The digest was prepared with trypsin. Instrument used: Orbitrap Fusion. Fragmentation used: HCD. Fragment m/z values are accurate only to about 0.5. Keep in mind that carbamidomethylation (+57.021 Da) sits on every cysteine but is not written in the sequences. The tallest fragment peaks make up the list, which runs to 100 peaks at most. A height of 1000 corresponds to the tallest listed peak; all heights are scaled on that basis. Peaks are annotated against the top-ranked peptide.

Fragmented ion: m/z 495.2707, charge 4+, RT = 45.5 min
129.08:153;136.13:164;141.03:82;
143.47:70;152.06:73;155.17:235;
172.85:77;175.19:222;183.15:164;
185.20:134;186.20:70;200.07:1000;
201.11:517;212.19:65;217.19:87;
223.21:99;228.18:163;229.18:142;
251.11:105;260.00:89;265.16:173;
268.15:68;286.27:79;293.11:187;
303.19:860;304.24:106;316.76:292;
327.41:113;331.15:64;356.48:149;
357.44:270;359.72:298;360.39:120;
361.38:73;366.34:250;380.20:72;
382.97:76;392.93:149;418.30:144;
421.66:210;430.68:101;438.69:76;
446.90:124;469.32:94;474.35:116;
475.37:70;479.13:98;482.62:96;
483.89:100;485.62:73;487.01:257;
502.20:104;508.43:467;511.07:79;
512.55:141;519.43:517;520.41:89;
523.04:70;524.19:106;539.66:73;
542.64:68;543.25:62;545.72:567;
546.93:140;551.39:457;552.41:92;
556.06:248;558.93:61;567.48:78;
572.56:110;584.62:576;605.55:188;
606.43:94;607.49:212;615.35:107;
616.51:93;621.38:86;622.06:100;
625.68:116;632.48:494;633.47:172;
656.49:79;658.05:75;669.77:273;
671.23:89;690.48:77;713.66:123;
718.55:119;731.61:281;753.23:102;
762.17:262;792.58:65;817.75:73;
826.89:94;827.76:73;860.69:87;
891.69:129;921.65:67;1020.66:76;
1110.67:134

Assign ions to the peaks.
y1 175.19
y2 303.19
y3 418.30
y4 519.43
y5 632.48
y6 731.61
y7 860.69
y8 2+ 512.55
y9 1110.67
y9 2+ 556.06
y10 2+ 605.55
y11 2+ 669.77
y11 3+ 446.90
y13 2+ 762.17
y13 3+ 508.43
y14 2+ 826.89
y15 3+ 584.62
b2 228.18
b3 327.41
y2-NH3 286.27
a2 200.07
Y immonium 136.13
y4 isotope 520.41
y5 isotope 633.47

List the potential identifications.
1. NLVEGQKVSYEVLTDKR [high, 99%]

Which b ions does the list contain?
b2 and b3.